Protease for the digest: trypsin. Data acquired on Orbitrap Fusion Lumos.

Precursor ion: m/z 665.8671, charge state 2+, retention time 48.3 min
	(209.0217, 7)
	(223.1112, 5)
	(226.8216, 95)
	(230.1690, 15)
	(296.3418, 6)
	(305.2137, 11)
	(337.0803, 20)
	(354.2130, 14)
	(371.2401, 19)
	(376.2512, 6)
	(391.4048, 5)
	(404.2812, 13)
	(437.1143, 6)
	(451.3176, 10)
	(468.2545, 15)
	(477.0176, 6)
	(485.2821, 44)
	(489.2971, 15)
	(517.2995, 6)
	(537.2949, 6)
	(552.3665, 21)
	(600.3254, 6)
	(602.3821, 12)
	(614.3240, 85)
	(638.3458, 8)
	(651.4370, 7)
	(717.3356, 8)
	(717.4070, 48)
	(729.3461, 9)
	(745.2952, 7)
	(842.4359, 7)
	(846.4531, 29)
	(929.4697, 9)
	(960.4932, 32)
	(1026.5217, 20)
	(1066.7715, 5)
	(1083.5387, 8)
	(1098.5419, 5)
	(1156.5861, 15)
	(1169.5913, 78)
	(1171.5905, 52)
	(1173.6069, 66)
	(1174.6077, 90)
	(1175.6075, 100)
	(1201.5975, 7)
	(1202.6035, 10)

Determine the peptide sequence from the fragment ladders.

Precursor m/z = 665.8671, charge = 2+, neutral mass = 1329.720 Da.

y series (read from the C-terminus; start 19.018, water plus a proton):
y ion 371.2401: +352.2223 = an unassigned stretch
y ion 485.2821: +114.0420 = N
y ion 614.3240: +129.0419 = E
y ion 729.3461: +115.0221 = D
y ion 842.4359: +113.0898 = L/I
y ion 929.4697: +87.0338 = S
The whole peptide (MH+) lies 401.26 above the last y ion, matching P with the terminal +304.21

The b ions, taken from the N-terminus, build up from a proton (1.007):
b2 489.2971: +488.2898 = possibly P + S, after taking off the terminal +304.21 (order not shown)
b3 602.3821: +113.0850 = L/I
b4 717.4070: +115.0249 = D
b5 846.4531: +129.0461 = E
b6 960.4932: +114.0401 = N
From: last b ion; to: whole peptide (MH+ - H2O); difference: 352.22 = an unassigned stretch

From these steps alone: (tmtpro)-PSLDEN(352.2223 Da). Read L as L or I.

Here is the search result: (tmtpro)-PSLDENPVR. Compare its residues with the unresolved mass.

Gap 352.2223 -> PVR (352.222)
The peptide's calculated mass is 1329.721 Da.

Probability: 0.99
Fragment ions: 305.21: cleaved tag, 354.21: y3-NH3, 371.24: y3, 468.25: y4-NH3, 485.28: y4, 489.30: b2, 602.38: b3, 614.32: y5, 717.41: b4, 729.35: y6, 842.44: y7, 846.45: b5, 929.47: y8, 960.49: b6